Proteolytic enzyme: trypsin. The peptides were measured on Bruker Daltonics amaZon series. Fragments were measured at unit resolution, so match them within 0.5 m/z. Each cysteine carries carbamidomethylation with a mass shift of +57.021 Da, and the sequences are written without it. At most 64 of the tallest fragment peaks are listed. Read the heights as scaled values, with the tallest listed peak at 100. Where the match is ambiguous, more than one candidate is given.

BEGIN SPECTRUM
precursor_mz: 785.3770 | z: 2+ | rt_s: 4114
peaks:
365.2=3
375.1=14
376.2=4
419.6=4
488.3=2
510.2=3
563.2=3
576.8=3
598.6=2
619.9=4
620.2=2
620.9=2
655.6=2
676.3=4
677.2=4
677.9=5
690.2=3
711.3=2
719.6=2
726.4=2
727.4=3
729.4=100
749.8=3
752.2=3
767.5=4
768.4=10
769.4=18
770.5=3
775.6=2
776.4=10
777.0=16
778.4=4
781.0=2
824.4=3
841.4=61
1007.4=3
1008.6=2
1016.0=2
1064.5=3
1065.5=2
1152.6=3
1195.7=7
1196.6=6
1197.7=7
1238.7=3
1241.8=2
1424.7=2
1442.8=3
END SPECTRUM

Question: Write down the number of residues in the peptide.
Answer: 14 residues in total.

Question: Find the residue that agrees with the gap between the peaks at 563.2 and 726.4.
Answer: Between the peaks lies a gap of 163.2, matching tyrosine (Y), for which the residue mass is 163.1.

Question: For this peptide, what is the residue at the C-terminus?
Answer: That is lysine (K).

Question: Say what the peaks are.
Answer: 375.1 -> y3 +PMK | 729.4 -> y6 +PKE | 1007.4 -> y8 +YD | 1064.5 -> y9 +G | 1238.7 -> y11 +SS | 619.9 -> y11^2 | 676.3 -> y12^2 +I | 749.8 -> y13^2 +F | 563.2 -> b6 | 726.4 -> b7 +Y | 841.4 -> b8 +D | 1195.7 -> b11 +PKE | 711.3 -> y6-H2O | 488.3 -> b5-H2O | 776.4 -> prec-H2O^2 | 376.2 -> y3 iso1 | 1008.6 -> y8 iso1 | 1065.5 -> y9 iso1 | 1196.6 -> b11 iso1

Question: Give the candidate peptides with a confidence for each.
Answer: AFISSGYDPKEPMK
ID confidence: 99%

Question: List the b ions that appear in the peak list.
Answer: b6, b7, b8 and b11.

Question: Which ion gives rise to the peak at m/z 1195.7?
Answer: The peak at m/z 1195.7 belongs to b11, i.e. the first 11 residues (AFISSGYDPKE), charge 1+.